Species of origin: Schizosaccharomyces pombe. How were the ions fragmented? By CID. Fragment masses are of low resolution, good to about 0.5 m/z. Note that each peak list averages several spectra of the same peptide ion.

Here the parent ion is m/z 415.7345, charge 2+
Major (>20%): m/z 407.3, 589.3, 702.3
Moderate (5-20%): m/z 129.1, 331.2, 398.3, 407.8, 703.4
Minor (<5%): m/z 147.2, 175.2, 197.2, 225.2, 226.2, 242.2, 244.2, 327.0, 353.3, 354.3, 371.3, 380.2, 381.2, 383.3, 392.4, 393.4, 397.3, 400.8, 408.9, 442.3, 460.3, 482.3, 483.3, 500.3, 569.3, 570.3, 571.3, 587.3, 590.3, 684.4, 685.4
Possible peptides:
1. KIEESPK [very high, 99%]
PTMs: none | Molecular formula: C36H63N9O13 | Calculated mass: 829.4545 Da | Bond coverage: 5 of 6 | Order taken from the database: P6-K7
Peak labels: 129.1 y1-H2O; 225.2 b2-NH3; 244.2 y2; 331.2 y3; 371.3 b3; 460.3 y4; 500.3 b4; 571.3 y5-H2O; 589.3 y5; 590.3 y5 M+1; 702.3 y6; 703.4 y6 M+1